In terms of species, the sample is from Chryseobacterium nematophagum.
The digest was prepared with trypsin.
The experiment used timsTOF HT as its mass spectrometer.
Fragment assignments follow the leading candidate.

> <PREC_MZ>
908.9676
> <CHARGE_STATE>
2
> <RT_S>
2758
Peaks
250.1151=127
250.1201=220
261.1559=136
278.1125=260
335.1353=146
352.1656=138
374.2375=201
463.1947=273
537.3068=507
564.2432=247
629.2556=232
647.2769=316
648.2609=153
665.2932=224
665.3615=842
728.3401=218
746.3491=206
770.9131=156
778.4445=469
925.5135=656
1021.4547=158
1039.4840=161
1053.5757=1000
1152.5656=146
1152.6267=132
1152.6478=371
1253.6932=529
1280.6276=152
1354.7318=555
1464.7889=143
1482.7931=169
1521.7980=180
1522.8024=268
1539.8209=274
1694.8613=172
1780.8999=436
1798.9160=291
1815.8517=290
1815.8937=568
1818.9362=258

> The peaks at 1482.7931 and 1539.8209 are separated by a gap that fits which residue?
gap=57.0278; residue=glycine (G); residue mass=57.0215

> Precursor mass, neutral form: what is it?
Neutral mass = 2 × (m/z − 1.00728) = 1815.921 Da.

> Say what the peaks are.
1053.5757 → y8
665.3615 → y5
925.5135 → y7
1354.7318 → y11
1253.6932 → y10
537.3068 → y4
778.4445 → y6
1152.6478 → y9
647.2769 → b6-H2O
1539.8209 → y13
463.1947 → b4
1522.8024 → y13-NH3
278.1125 → b2
564.2432 → b5
665.2932 → b6
250.1201 → a2
746.3491 → b7-H2O
374.2375 → y3
1521.7980 → y13-H2O
1482.7931 → y12
1039.4840 → b9
648.2609 → b6-NH3
1280.6276 → b11
335.1353 → b3
1152.5656 → b10
1464.7889 → y12-H2O
261.1559 → y2

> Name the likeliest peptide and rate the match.
NYGQTTVQFIQYINK (prob. 0.99)